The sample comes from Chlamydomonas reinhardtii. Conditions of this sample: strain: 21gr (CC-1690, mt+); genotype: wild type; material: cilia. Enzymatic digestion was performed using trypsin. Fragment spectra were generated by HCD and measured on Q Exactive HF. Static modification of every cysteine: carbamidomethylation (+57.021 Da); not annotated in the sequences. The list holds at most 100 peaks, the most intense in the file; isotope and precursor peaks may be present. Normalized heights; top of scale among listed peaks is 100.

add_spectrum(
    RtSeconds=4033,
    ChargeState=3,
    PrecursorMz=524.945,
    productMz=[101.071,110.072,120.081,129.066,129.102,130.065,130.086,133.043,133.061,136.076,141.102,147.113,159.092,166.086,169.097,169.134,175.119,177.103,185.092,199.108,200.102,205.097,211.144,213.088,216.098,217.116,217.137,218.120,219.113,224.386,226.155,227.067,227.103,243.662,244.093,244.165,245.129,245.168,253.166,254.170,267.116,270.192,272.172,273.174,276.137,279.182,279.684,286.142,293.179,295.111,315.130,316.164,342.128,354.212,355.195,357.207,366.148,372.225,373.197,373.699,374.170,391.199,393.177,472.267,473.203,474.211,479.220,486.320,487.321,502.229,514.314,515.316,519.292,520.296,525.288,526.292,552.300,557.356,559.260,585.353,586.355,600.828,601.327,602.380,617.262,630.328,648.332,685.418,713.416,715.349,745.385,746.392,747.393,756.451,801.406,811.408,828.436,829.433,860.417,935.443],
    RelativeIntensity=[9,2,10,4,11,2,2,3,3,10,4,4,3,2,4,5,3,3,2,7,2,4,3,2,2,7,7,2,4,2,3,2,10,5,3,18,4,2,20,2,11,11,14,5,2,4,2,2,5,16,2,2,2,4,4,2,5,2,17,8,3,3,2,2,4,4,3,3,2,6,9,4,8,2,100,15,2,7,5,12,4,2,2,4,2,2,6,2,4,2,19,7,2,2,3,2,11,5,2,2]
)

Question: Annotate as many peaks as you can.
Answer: y1+ +K = 147.11; y2+ +P = 244.17; y3+ +Q = 372.23; y4+ +F = 519.29; y5+ +E = 648.33; y6+ +P = 745.39; y6++ = 373.20; y7+ +D = 860.42; b2+ +IR = 270.19; b4+ +PF = 514.31; b5+ +A = 585.35; b5++ = 293.18; b6++ +Q = 357.21; b7+ +D = 828.44; y1-H2O+ = 129.10; y1-NH3+ = 130.09; y2-H2O+ = 226.16; y3-H2O+ = 354.21; y3-NH3+ = 355.20; y5-H2O+ = 630.33; b2-NH3+ = 253.17; b3-H2O++ = 175.12; b7-NH3+ = 811.41; a4+ = 486.32; a5+ = 557.36; AQD internal = 315.13; PFA internal = 316.16; DPE internal = 342.13; PEF internal = 374.17; RPFA internal = 472.27; PEFQ internal = 502.23; immonium Q = 101.07; immonium F = 120.08; y2+ isotope = 245.17; b2-NH3+ isotope = 254.17; y6++ isotope = 373.70; a4+ isotope = 487.32; b4+ isotope = 515.32; y4+ isotope = 520.30; b5+ isotope = 586.36; y6+ isotope = 746.39; y6+ 2nd isotope = 747.39; b7+ isotope = 829.43

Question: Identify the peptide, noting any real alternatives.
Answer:
1. IRPFAQDPEFQPK: 0.99